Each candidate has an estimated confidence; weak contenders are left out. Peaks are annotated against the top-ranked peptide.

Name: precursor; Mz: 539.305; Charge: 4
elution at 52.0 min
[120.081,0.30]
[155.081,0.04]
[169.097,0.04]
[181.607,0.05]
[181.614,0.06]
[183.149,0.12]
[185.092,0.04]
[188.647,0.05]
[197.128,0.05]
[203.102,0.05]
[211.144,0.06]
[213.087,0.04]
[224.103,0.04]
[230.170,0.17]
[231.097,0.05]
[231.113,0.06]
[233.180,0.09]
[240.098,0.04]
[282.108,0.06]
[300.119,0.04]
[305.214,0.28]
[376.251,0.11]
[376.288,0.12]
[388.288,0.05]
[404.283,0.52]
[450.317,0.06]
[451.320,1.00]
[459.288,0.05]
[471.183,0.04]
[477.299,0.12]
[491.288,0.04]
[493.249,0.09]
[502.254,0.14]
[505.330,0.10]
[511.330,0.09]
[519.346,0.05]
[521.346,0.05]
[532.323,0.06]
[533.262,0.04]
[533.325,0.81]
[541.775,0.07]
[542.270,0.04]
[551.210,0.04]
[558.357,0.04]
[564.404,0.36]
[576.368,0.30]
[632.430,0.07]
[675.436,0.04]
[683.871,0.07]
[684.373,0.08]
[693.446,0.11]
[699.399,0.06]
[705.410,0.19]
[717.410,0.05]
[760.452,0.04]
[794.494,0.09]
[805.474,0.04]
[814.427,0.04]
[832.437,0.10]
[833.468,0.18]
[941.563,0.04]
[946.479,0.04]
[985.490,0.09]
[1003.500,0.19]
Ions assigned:
ion	m/z
y1	451.320
y2	564.404
y3	693.446
y4	794.494
y5	941.563
b1	404.283
b2	533.325
b4	717.410
b5	832.437
b6	946.479
b7	1003.500
y3-H2O	675.436
b4-H2O	699.399
b5-H2O	814.427
b7-H2O	985.490
a1	376.288
a2	505.330
GP internal	155.081
PL-CO internal	183.149
PS internal	185.092
TE-CO internal	203.102
PL internal	211.144
TE-H2O internal	213.087
TE internal	231.097
PSD-H2O internal	282.108
PSD internal	300.119
PSDNG internal	471.183
Imm-F	120.081
intact tag	305.214
Possible identities:
1) (tmtpro)-VEPSDNGPLFTELK(tmtpro)	near certain, 99%
Modified residues: a TMTpro tag on the N-terminus and a TMTpro tag on K14 | Theoretical neutral mass: 2153.1865 Da | Explained intensity: 64% | Backbone bonds with an ion: 11 of 13 | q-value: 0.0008 | From protein: Serine/threonine-protein kinase VRK1 (VRK1, Q99986) | Location: 72-85 | Protein's organism: Homo sapiens | Stretches of unproven order: P3-S4, P8-L9

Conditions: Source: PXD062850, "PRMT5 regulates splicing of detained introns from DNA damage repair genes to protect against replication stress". organism=Homo sapiens. Experimental condition: material: Merkel cell carcinoma cells. Proteins were subjected to digestion with trypsin. Mass spectrometer: Orbitrap Eclipse. Fragmentation method: HCD.